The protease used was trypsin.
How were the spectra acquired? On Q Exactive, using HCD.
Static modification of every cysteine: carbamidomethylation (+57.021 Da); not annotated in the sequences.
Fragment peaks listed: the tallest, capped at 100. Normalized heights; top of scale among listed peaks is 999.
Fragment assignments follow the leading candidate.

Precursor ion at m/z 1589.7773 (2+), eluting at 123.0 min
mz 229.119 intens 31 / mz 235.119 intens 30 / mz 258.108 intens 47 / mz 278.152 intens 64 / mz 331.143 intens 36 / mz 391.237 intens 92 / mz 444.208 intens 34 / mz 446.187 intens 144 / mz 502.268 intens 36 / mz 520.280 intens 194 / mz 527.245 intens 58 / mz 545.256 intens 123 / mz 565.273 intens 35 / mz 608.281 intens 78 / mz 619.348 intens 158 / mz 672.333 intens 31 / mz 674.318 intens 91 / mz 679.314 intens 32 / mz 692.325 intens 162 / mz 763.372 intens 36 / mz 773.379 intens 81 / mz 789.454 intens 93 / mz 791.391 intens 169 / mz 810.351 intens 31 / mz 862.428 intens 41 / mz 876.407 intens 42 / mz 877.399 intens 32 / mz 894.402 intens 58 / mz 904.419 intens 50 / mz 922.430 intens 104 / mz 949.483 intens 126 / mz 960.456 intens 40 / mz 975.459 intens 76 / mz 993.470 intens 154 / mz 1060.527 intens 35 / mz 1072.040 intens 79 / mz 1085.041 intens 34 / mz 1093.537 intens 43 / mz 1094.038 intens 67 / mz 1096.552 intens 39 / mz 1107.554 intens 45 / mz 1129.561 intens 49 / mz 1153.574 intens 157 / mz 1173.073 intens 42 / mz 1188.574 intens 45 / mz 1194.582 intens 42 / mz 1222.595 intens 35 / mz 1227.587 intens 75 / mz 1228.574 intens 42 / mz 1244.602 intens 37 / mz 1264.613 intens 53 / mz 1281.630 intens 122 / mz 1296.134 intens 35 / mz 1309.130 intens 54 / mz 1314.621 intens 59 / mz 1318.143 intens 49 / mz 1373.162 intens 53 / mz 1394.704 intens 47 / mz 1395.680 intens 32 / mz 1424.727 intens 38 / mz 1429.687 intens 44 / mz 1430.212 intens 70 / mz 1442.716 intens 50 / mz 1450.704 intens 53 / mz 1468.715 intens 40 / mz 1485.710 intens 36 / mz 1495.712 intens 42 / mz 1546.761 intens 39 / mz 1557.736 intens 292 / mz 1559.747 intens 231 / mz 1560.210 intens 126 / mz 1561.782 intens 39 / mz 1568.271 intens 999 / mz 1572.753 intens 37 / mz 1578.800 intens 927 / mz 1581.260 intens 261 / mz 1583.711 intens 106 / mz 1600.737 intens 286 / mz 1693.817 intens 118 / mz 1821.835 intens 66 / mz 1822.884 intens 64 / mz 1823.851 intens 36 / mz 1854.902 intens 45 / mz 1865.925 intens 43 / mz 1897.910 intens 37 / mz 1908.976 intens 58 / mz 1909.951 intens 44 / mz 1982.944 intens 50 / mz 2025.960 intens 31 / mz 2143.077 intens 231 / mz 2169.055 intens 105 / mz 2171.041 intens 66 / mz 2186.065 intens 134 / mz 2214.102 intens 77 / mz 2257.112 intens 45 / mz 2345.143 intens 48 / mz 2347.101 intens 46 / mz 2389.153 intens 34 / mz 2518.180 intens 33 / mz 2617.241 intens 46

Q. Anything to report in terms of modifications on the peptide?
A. Yes. Modification(s): carbamylation on K13.

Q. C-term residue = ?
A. The residue is lysine (K).

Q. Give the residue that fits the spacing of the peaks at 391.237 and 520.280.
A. That is a gap of 129.043, so it matches glutamate (E) (residue mass 129.043).

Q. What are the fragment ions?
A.
y2 +MK 278.152
y3 +I 391.237
y4 +E 520.280
y5 +V 619.348
y7 +GI 789.454
y8 +C 949.483
y9 +F 1096.552
y10 +G 1153.574
y11 +Q 1281.630
y12 +I 1394.704
y14 +PS 1578.800
y15 +D 1693.817
y19 2186.065
y19++ 1093.537
y20 +A 2257.112
y21++ +M 1194.582
b4 446.187
b5 +V 545.256
b6 +F 692.325
b7 +V 791.391
b8 +M 922.430
b9 +A 993.470
b11 +PH 1227.587
b12 +S 1314.621
b13 +K[Carbamyl] 1485.710
b14 +D 1600.737
b17 +PSI 1897.910
b18 +Q 2025.960
y4-H2O 502.268
y11-NH3 1264.613
y14-NH3 1561.782
y19-NH3 2169.055
y23-NH3 2617.241
y23-NH3++ 1309.130
b5-H2O 527.245
b6-H2O 674.318
b7-H2O 773.379
b8-H2O 904.419
b9-H2O 975.459
b14-NH3 1583.711
a14 1572.753
p-NH3++ 1581.260
int(EV) 229.119
int(PH) 235.119
int(QE) 258.108
int(CGI) 331.143
int(SQEV) 444.208
int(PHSK[Carbamyl]D) 608.281
y19++ isotope 1094.038

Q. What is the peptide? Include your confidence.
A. TSQEVFVMAPHSK[Carbamyl]DPSIQGFCGIVEIMK
ID confidence: fairly high, 90%
Also possible: none close

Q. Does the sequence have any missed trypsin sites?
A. None present.

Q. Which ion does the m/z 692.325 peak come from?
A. The identity of the m/z 692.325 peak is b6: the first 6 residues (TSQEVF), charge 1+.